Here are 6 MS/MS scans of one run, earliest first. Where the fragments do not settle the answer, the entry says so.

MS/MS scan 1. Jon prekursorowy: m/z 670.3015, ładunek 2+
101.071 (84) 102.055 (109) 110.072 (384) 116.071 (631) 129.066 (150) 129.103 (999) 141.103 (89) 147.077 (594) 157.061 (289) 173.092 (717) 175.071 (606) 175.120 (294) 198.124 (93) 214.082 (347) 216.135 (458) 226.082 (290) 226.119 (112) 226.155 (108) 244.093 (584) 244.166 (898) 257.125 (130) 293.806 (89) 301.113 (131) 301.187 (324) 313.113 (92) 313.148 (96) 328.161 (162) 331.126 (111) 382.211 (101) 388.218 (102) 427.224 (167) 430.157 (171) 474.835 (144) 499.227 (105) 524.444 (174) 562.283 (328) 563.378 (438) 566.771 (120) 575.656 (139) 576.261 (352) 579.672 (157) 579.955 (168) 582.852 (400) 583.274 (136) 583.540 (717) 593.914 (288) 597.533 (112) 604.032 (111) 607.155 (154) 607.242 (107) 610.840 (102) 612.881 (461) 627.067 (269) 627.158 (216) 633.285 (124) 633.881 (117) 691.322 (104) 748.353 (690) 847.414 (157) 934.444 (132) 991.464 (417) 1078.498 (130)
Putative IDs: none found

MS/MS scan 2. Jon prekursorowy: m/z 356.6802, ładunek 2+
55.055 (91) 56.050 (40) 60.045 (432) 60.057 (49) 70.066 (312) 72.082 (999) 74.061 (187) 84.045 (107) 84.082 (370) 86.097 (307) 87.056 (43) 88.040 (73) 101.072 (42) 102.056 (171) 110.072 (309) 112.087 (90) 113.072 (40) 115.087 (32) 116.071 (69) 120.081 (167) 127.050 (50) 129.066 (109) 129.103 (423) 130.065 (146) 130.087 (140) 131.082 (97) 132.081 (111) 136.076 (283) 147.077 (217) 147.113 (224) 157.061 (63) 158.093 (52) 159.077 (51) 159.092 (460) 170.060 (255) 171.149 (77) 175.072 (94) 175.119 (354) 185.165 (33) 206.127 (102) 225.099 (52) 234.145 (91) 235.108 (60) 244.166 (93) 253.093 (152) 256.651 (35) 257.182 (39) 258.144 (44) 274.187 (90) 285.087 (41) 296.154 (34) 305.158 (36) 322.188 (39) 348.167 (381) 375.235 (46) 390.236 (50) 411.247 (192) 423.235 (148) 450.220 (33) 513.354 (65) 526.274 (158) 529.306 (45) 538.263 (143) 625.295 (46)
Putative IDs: not identified

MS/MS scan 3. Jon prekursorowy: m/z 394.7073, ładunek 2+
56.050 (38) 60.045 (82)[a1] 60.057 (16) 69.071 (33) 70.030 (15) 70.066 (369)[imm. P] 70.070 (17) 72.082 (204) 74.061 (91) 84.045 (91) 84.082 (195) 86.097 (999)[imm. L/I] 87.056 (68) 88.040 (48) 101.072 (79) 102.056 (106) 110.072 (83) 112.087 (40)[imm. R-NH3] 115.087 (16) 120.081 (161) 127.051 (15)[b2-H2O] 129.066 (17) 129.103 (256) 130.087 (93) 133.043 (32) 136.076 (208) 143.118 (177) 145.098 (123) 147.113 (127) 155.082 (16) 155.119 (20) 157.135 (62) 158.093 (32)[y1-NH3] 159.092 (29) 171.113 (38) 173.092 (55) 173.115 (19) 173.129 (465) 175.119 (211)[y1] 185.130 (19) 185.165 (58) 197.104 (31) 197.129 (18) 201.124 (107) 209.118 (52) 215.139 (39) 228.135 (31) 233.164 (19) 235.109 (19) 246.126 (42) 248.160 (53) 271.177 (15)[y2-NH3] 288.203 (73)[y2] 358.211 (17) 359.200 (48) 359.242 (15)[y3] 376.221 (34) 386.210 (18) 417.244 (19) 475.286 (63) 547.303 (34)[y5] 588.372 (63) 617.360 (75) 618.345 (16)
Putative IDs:
- SGPMGALR (low, 55%)

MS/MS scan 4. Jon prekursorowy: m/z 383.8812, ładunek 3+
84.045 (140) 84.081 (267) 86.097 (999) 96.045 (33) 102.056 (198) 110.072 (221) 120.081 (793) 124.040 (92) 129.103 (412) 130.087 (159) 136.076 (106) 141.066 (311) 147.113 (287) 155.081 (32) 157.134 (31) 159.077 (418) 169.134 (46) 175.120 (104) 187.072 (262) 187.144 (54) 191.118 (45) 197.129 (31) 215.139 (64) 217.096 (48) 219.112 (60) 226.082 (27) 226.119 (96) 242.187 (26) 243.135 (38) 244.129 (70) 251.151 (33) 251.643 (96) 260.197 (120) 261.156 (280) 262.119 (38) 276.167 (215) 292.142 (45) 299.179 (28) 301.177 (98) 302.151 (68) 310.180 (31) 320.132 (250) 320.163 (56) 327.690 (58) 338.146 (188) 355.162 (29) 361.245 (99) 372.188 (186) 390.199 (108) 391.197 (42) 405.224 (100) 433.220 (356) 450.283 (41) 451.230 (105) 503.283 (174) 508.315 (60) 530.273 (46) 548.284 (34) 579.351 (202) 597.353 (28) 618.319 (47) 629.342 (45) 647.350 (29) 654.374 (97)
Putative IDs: no confident match

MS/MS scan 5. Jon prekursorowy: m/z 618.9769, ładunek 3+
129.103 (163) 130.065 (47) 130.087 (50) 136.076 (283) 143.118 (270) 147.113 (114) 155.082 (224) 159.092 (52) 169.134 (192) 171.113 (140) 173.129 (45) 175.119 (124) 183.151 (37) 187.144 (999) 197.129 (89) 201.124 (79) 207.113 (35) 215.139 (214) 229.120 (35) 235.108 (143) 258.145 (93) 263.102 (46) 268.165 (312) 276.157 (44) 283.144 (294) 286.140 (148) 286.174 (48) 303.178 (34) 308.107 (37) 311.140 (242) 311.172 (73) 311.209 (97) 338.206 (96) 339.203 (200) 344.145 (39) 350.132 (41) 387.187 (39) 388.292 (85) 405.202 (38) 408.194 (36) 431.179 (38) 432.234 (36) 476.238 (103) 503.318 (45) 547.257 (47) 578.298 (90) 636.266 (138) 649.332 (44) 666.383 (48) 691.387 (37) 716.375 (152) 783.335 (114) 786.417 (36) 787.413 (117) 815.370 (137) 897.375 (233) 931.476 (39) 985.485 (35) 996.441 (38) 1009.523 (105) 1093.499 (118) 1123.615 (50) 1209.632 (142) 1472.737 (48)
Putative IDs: no confident match

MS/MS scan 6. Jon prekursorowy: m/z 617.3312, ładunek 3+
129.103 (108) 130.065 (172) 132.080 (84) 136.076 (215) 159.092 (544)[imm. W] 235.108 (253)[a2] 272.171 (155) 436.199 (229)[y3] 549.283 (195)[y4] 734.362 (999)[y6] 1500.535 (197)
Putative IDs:
- DFTQVLLWLGQLC(+57.02)TR (low, 60%)

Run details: Sample: Mus musculus. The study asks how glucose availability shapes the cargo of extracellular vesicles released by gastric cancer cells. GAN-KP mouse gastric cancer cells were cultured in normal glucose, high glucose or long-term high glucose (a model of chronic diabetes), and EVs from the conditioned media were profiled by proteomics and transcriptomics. Experimental condition: strain: GAN-KP gastric cancer cells; material: extracellular vesicles from conditioned medium. The digestion used trypsin. Instrument for these spectra: Q Exactive.